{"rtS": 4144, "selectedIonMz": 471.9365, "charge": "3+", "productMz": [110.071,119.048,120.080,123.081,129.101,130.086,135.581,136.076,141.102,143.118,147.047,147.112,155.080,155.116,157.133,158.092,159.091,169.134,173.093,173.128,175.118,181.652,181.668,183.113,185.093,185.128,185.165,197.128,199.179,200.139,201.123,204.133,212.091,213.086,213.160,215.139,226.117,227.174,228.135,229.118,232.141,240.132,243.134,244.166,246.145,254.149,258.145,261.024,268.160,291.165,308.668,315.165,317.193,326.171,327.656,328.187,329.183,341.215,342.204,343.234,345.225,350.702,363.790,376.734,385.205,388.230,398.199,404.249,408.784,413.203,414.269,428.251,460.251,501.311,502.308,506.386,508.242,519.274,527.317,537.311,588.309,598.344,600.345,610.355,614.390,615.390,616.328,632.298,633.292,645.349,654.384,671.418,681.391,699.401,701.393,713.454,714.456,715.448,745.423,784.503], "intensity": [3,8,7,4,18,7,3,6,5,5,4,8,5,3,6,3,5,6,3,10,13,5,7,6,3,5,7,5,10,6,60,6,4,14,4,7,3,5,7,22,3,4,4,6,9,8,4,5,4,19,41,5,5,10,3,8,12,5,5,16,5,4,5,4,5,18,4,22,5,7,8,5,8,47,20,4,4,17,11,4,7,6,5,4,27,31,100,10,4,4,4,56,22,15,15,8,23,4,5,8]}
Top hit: AKDLVATVPDLSGK (confident)
Molecular formula: C62H108N16O21
Calculated monoisotopic mass: 1412.7875 Da
Precursor mass error: +0.1 ppm
Cleavages seen: 11 of 13
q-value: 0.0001
Organism: Mycobacterium tuberculosis
Order taken from the database: A1-K2, A6-T7
Peak assignments: 129.101 y1-H2O; 130.086 y1-NH3; 147.112 y1; 183.113 b2-NH3; 200.139 b2; 204.133 y2; 240.132 internal LSG-H2O; 258.145 internal LSG; 291.165 y3; 308.668 y6²⁺; 315.165 b3; 326.171 internal PDL; 404.249 y4; 413.203 internal TVPD; 428.251 b4; 519.274 y5; 527.317 b5; 616.328 y6; 681.391 b7-H2O; 699.401 b7
Likely interfering peptide: DLVLSAPVK (2+), giving 229.118 b2; 328.187 b3; 343.234 y3; 414.269 y4; 614.390 y6; 713.454 y7

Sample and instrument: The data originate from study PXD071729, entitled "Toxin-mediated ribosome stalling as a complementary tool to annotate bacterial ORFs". Organism(s): Mycobacterium tuberculosis H37Rv. Cleaved with trypsin. Run on Orbitrap Eclipse.